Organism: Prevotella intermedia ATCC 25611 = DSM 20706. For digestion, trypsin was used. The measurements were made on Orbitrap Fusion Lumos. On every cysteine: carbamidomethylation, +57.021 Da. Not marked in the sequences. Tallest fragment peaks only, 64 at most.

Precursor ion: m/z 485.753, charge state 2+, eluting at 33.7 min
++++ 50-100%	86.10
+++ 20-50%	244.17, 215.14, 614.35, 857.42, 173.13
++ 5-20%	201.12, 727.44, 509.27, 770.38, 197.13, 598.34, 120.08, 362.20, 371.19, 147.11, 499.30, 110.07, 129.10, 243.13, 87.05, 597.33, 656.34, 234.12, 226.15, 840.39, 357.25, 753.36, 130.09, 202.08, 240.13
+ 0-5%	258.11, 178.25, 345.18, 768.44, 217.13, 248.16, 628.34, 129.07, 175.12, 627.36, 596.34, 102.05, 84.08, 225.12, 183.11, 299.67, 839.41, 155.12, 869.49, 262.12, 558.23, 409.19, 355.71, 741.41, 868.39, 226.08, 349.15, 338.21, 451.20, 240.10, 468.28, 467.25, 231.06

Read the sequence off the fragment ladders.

A precursor at m/z 485.753 with charge 2+ means a neutral mass of 969.491 Da.

From a start of water plus a proton (19.018), the y ions read from the C-terminal end:
y1 147.11: +128.09 = K
y2 248.16: +101.05 = T
y3 362.20: +114.04 = N
y4 509.27: +147.07 = F
y5 656.34: +147.07 = F
y6 770.38: +114.04 = N
y7 857.42: +87.04 = S
From the last y ion to the intact peptide (MH+): 113.08 = L/I

Match: LSNFFNTK, calculated mass 969.492 Da. Caveat: nothing in these steps tells L from I.

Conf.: 99%
Interpreted peaks: 84.08: imm(K-NH3), 86.10: imm(L/I), 87.05: imm(N), 120.08: imm(F), 129.10: y1-H2O, 130.09: y1-NH3, 147.11: y1, 173.13: a2, 183.11: b2-H2O, 201.12: b2, 202.08: internal SN, 234.12: internal NF-CO, 248.16: y2, 262.12: internal NF, 345.18: y3-NH3, 349.15: internal SNF, 362.20: y3, 409.19: internal NFF, 509.27: y4, 656.34: y5, 753.36: y6-NH3, 770.38: y6, 839.41: y7-H2O, 840.39: y7-NH3, 857.42: y7